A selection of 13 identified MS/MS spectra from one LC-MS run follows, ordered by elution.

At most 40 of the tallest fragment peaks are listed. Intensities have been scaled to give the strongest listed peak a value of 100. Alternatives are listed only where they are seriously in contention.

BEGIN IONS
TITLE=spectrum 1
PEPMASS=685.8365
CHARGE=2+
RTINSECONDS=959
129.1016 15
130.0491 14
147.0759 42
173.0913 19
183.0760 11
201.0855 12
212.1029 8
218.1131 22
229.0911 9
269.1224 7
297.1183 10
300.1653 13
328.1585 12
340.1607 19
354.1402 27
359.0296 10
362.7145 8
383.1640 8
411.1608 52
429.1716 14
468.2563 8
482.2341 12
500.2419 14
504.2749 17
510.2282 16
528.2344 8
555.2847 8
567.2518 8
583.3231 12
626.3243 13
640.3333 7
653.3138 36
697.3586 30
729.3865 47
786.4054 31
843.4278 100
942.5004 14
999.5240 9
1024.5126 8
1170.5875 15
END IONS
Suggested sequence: EAGGGGVGGPGAKSAAQ
Probability correct: 99%
Other possibilities: none
Modifications: none
Mass error: -0.1 ppm
Matched peaks: y10 = 843.4278, b6-H2O = 411.1608, y8 = 729.3865, y1 = 147.0759, y9 = 786.4054, b5-H2O = 354.1402, y2 = 218.1131, a2 = 173.0913, y5 = 504.2749, b7-H2O = 510.2282, y15 = 1170.5875, b6 = 429.1716, a7 = 500.2419, y11 = 942.5004, y1-NH3 = 130.0491, b2 = 201.0855, b2-H2O = 183.0760, b4-H2O = 297.1183, y12 = 999.5240, int GGGG = 229.0911, b7 = 528.2344, int GGP = 212.1029, b8-H2O = 567.2518, int GGPG = 269.1224

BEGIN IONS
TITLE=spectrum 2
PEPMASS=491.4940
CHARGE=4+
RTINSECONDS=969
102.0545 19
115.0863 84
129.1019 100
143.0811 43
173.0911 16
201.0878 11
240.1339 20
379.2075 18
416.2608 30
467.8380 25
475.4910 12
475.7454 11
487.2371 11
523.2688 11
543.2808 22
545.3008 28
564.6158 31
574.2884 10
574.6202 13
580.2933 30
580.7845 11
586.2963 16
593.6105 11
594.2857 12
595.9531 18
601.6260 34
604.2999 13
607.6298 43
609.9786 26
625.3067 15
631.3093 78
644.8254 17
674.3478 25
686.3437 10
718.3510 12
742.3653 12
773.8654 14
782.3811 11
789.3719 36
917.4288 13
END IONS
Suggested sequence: AAEKQM[Oxidation]KDKQDEEQRL
Probability correct: 99%
Other possibilities: none
Modifications: oxidation on M6
Mass error: -0.4 ppm
Matched peaks: a2 = 115.0863, y15^3 = 631.3093, y14^3 = 607.6298, b2 = 143.0811, y6 = 789.3719, y13^3 = 564.6158, y3 = 416.2608, y4 = 545.3008, y5 = 674.3478, immonium E = 102.0545, y10^2 = 644.8254, int AE-CO = 173.0911, y12-NH3^2 = 773.8654, y7 = 917.4288, y11^2 = 718.3510, precursor-CH4SO^4 = 475.4910, precursor-CH4SO^4 iso1 = 475.7454, y9^2 = 580.7845, int AE = 201.0878, precursor-NH3^4 = 487.2371, y12^2 = 782.3811, y8^2 = 523.2688, y11-CH4SO^2 = 686.3437

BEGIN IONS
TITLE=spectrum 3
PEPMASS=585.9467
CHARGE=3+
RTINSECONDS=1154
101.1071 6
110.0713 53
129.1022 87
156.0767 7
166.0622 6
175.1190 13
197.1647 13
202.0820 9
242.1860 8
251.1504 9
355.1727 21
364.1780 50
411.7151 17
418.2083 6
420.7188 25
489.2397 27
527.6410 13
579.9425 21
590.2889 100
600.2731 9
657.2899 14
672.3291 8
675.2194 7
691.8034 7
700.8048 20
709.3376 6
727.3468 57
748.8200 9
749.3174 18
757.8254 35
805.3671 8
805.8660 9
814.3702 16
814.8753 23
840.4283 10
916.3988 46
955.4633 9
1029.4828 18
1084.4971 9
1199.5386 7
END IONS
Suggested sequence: KLNSNDEDIHTANER
Probability correct: 99%
Other possibilities: none
Modifications: none
Mass error: -0.0 ppm
Matched peaks: y5 = 590.2889, y6 = 727.3468, immonium H = 110.0713, y6^2 = 364.1780, b8 = 916.3988, y13^2 = 757.8254, y4 = 489.2397, y7^2 = 420.7188, y14^2 iso1 = 814.8753, precursor-H2O^3 = 579.9425, y6-H2O^2 = 355.1727, y12^2 = 700.8048, b9 = 1029.4828, y13-NH3^2 = 749.3174, y7-H2O^2 = 411.7151, y14^2 = 814.3702, y11^2 = 657.2899, y1 = 175.1190, y7 = 840.4283, y8 = 955.4633, y13-H2O^2 = 748.8200, y10^2 = 600.2731, y14-H2O^2 iso1 = 805.8660, y9 = 1084.4971, int IH = 251.1504, int NS = 202.0820, b6 = 672.3291, y14-H2O^2 = 805.3671, b2 = 242.1860, y12-H2O^2 = 691.8034, y10 = 1199.5386, a1 = 101.1071, y6-H2O = 709.3376, y3 = 418.2083

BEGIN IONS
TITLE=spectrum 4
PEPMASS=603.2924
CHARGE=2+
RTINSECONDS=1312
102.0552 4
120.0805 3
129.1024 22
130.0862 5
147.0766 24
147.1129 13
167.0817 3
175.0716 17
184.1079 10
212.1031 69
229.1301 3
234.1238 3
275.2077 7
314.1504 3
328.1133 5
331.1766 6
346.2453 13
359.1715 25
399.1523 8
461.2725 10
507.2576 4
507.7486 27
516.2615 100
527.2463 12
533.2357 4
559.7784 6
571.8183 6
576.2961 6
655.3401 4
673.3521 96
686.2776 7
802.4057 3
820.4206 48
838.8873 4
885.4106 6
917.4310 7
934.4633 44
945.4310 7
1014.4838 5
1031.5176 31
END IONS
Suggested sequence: SSPNFPDDAKK
Probability correct: 99%
Other possibilities: none
Modifications: none
Mass error: -1.8 ppm
Matched peaks: y9^2 = 516.2615, y6 = 673.3521, int PN = 212.1031, y7 = 820.4206, y8 = 934.4633, y9 = 1031.5176, y9-NH3^2 = 507.7486, int PNF = 359.1715, a2 = 147.0766, y1-H2O = 129.1024, b2 = 175.0716, y3 = 346.2453, y1 = 147.1129, int PDDAK = 527.2463, y4 = 461.2725, int PN-CO = 184.1079, int PDDA = 399.1523, y8-NH3 = 917.4310, y2 = 275.2077, int PNFPDD = 686.2776, y10^2 = 559.7784, y5 = 576.2961, y1-NH3 = 130.0862, y9-NH3 = 1014.4838, int PDD = 328.1133, y6-H2O = 655.3401, y9-H2O^2 = 507.2576, b5 = 533.2357, y7-H2O = 802.4057, immonium F = 120.0805

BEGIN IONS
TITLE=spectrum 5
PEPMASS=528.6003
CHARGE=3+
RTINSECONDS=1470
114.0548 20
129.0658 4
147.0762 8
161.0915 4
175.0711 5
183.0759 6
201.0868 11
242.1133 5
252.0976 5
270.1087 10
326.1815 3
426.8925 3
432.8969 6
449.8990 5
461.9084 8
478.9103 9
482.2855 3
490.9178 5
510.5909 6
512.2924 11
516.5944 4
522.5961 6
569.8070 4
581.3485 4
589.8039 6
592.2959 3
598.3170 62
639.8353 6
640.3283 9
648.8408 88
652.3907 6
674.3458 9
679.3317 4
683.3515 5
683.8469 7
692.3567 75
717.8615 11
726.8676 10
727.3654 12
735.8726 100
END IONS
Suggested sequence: [Acetyl]-ASSTGDRSQAVRHGL
Probability correct: 99%
Other possibilities: none
Modifications: acetylation on the N-terminus
Mass error: -1.3 ppm
Matched peaks: y14^2 = 735.8726, y12^2 = 648.8408, y13^2 = 692.3567, y11^2 = 598.3170, b1 = 114.0548, y14-NH3^2 = 727.3654, y9^2 = 512.2924, b2 = 201.0868, y14-H2O^2 = 726.8676, b3-H2O = 270.1087, y12-NH3^2 = 640.3283, int SS-CO = 147.0762, y13^3 = 461.9084, y13-NH3^2 = 683.8469, precursor-H2O^3 = 522.5961, y6 = 652.3907, y12-H2O^2 = 639.8353, b2-H2O = 183.0759, y12^3 = 432.8969, y11-NH3^2 = 589.8039, y14^3 = 490.9178, int SS = 175.0711, y13-H2O^2 = 683.3515, y10^2 = 569.8070, y5 = 581.3485, y3 = 326.1815, y4 = 482.2855

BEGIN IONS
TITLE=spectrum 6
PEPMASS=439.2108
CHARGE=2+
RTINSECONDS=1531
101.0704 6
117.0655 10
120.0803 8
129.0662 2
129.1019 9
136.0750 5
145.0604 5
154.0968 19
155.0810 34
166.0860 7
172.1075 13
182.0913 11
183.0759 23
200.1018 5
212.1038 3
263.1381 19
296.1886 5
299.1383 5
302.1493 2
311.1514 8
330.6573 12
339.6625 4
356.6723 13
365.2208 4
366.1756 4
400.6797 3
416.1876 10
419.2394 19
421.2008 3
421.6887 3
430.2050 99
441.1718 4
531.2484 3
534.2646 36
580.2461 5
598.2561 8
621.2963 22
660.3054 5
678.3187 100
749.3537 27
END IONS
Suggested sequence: QAGSDRPF
Probability correct: 99%
Other possibilities: none
Modifications: none
Mass error: -2.2 ppm
Matched peaks: y6 = 678.3187, precursor-H2O^2 = 430.2050, y4 = 534.2646, y7 = 749.3537, b2-NH3 = 183.0759, y5 = 621.2963, y3 = 419.2394, y2 = 263.1381, a2 = 172.1075, b7^2 = 356.6723, y6-H2O^2 = 330.6573, b2-H2O = 182.0913, int GS-CO = 117.0655, int GSDR = 416.1876, immonium F = 120.0803, b6-NH3 = 598.2561, y5^2 = 311.1514, y1 = 166.0860, a1 = 101.0704, y6-H2O = 660.3054, b6-H2O^2 = 299.1383, b2 = 200.1018, int GS = 145.0604, y7-H2O^2 = 366.1756, y6^2 = 339.6625, b5-H2O = 441.1718, int AG = 129.0662, y5-H2O^2 = 302.1493

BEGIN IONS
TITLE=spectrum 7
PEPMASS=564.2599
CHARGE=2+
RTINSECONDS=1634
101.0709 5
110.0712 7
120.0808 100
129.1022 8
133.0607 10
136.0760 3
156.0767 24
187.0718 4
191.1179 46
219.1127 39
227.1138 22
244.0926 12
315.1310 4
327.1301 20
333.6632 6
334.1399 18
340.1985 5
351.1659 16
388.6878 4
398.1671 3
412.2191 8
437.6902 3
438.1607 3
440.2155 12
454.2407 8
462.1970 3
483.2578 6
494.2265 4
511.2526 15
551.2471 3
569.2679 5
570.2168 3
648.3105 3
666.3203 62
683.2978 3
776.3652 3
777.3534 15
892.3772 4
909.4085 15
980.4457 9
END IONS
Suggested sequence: FADQPDNIAH
Probability correct: 99%
Other possibilities: none
Modifications: none
Mass error: +0.8 ppm
Matched peaks: immonium F = 120.0808, y6 = 666.3203, a2 = 191.1179, b2 = 219.1127, y1 = 156.0767, y2 = 227.1138, int PDN = 327.1301, b3 = 334.1399, int PDNIA = 511.2526, y7-NH3 = 777.3534, y8 = 909.4085, int DQ = 244.0926, int PDNI = 440.2155, y9 = 980.4457, y4 = 454.2407, immonium H = 110.0712, y6^2 = 333.6632, y3 = 340.1985, y5 = 569.2679, immonium Q = 101.0709, int ADQ = 315.1310, y8-NH3 = 892.3772, y7-H2O^2 = 388.6878, int AD = 187.0718, y7-H2O = 776.3652, b4 = 462.1970, y6-H2O = 648.3105

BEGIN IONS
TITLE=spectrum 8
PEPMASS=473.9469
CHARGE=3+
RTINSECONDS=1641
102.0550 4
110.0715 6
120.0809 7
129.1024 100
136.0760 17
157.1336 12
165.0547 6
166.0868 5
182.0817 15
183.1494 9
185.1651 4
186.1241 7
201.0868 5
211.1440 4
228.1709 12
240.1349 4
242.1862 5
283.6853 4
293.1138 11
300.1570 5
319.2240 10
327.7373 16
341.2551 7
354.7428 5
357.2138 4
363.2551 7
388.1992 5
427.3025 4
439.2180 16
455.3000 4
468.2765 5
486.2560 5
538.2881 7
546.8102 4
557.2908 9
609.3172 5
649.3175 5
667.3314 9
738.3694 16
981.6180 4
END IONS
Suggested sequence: KVIKNVAEVKEY
Probability correct: 99%
Other possibilities: none
Modifications: none
Mass error: +3.9 ppm
Matched peaks: immonium Y = 136.0760, y6 = 738.3694, y3 = 439.2180, y1 = 182.0817, b2 = 228.1709, y2-H2O = 293.1138, y5 = 667.3314, y4 = 538.2881, b3 = 341.2551, y5-H2O = 649.3175, int VAE = 300.1570, int EVKE = 486.2560, b9 = 981.6180, b2-NH3 = 211.1440, int VIKN = 455.3000, immonium E = 102.0550, int EVK = 357.2138, b5-NH3^2 = 283.6853

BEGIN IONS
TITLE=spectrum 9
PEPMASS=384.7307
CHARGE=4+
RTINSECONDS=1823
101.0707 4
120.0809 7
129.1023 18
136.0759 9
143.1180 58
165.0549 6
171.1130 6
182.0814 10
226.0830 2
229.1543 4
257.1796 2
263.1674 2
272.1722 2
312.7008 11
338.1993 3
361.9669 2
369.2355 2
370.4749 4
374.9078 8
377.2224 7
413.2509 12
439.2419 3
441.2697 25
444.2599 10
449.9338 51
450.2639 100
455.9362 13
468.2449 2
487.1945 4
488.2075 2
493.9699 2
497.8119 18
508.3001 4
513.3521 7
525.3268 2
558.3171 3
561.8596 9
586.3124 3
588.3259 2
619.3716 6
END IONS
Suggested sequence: GLQDKIKEVPRPR
Probability correct: 99%
Other possibilities: none
Modifications: none
Mass error: -0.4 ppm
Matched peaks: a2 = 143.1180, y7^2 = 441.2697, y8^2 = 497.8119, y11^3 = 455.9362, y10^3 = 413.2509, y5^2 = 312.7008, y9^2 = 561.8596, y9^3 = 374.9078, y6^2 = 377.2224, y10^2 = 619.3716, b2 = 171.1130, y4-NH3 = 508.3001, y12^4 = 370.4749, immonium Q = 101.0707, y4 = 525.3268, y2 = 272.1722, y4^2 = 263.1674

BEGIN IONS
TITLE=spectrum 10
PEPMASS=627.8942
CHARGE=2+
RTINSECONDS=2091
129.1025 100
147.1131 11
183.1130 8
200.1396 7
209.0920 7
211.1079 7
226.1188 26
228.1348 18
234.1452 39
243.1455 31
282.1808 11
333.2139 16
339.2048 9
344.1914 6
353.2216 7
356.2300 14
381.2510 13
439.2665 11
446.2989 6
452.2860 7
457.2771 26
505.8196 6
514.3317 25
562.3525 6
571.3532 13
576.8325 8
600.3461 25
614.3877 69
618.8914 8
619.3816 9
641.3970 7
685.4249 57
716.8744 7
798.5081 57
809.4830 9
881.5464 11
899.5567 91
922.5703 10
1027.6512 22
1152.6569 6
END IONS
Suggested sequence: INKTIAPALVSK
Probability correct: 99%
Other possibilities: none
Modifications: none
Mass error: +2.5 ppm
Matched peaks: y1-H2O = 129.1025, y9 = 899.5567, y6 = 614.3877, y7 = 685.4249, y8 = 798.5081, y2 = 234.1452, int NK = 243.1455, b4 = 457.2771, y10^2 = 514.3317, y10 = 1027.6512, b2 = 228.1348, y3 = 333.2139, b3 = 356.2300, int PALV = 381.2510, y11^2 = 571.3532, y9-H2O = 881.5464, b4-H2O = 439.2665, int IAP = 282.1808, y1 = 147.1131, b9 = 922.5703, b3-NH3 = 339.2048, b8 = 809.4830, precursor-NH3^2 = 619.3816, precursor-H2O^2 = 618.8914, int IAPA = 353.2216, b2-NH3 = 211.1079, b6 = 641.3970, a2 = 200.1396, y4 = 446.2989, int NKT = 344.1914, y10-NH3^2 = 505.8196

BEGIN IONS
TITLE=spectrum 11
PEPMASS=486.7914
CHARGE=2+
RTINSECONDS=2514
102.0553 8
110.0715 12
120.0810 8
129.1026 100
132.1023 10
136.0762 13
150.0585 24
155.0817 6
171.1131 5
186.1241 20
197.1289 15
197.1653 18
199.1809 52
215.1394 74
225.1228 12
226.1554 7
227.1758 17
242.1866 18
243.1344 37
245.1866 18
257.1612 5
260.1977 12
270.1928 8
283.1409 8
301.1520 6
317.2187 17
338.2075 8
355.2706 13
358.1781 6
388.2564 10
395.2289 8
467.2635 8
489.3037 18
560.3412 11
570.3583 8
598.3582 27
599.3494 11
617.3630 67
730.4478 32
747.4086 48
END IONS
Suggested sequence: ELIGATAGKL
Probability correct: 99%
Other possibilities: none
Modifications: none
Mass error: +3.2 ppm
Matched peaks: a2 = 215.1394, y7 = 617.3630, int LI-CO = 199.1809, b2 = 243.1344, y8 = 730.4478, int GK = 186.1241, y5 = 489.3037, y2-H2O = 242.1866, int LI = 227.1758, y3 = 317.2187, b2-H2O = 225.1228, y2 = 260.1977, y6 = 560.3412, y7-H2O = 599.3494, y4 = 388.2564, y1 = 132.1023, b4-H2O = 395.2289, a1 = 102.0553, b3-H2O = 338.2075, int GATA = 301.1520, int IG = 171.1131, int AGK = 257.1612

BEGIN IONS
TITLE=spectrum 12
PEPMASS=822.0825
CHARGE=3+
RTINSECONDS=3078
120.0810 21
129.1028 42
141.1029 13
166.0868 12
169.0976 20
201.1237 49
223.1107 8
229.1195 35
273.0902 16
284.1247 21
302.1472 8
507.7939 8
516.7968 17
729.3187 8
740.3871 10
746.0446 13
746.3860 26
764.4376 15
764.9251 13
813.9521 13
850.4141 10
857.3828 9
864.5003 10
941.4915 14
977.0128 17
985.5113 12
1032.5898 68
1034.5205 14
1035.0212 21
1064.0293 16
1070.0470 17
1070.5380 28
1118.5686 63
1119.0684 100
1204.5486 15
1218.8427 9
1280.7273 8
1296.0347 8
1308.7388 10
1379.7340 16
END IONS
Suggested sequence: VEPADASGTEKAFEPATGRVIATF
Probability correct: 90%
Other possibilities: none
Modifications: none
Mass error: -1.0 ppm
Matched peaks: y22^2 iso1 = 1119.0684, y10 = 1032.5898, y22^2 = 1118.5686, a2 = 201.1237, b2 = 229.1195, immonium F = 120.0810, y20^2 iso1 = 1035.0212, int PAD = 284.1247, int PA = 169.0976, y10^2 = 516.7968, y21^2 = 1070.0470, y19^2 = 977.0128, y13 = 1379.7340, b21^2 = 1064.0293, y18^2 = 941.4915, y20^2 = 1034.5205, int PA-CO = 141.1029, y22^3 = 746.0446, y1 = 166.0868, y8 = 864.5003, y10-H2O^2 = 507.7939

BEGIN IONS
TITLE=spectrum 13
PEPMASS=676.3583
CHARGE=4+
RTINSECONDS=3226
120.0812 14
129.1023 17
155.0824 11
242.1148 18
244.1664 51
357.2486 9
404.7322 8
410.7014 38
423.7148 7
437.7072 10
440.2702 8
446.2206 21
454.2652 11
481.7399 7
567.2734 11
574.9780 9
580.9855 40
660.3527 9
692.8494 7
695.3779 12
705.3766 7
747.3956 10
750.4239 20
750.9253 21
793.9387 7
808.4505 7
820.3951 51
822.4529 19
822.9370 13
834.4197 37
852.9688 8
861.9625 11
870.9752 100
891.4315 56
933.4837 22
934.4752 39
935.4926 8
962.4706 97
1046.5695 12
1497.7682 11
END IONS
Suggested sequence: SFRVSQDAAPGSPLDKLVSSTSDLPK
Probability correct: 99%
Other possibilities: none
Modifications: none
Mass error: +4.4 ppm
Matched peaks: y17^2 = 870.9752, b9 = 962.4706, b8 = 891.4315, b7 = 820.3951, y2 = 244.1664, y17^3 = 580.9855, a9 = 934.4752, b7^2 = 410.7014, y8 = 834.4197, y9 = 933.4837, b8^2 = 446.2206, y14^2 iso1 = 750.9253, y14^2 = 750.4239, y16^2 = 822.4529, int PGS = 242.1148, y1-H2O = 129.1023, immonium F = 120.0812, y10 = 1046.5695, y4-H2O = 454.2652, y17-H2O^2 = 861.9625, int PG = 155.0824, b8-NH3^2 = 437.7072, y7 = 747.3956, y3 = 357.2486, y6 = 660.3527, b9^2 = 481.7399, b6 = 705.3766, y15^2 = 793.9387

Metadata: Organism(s): Homo sapiens. Note that fragmentation was by HCD.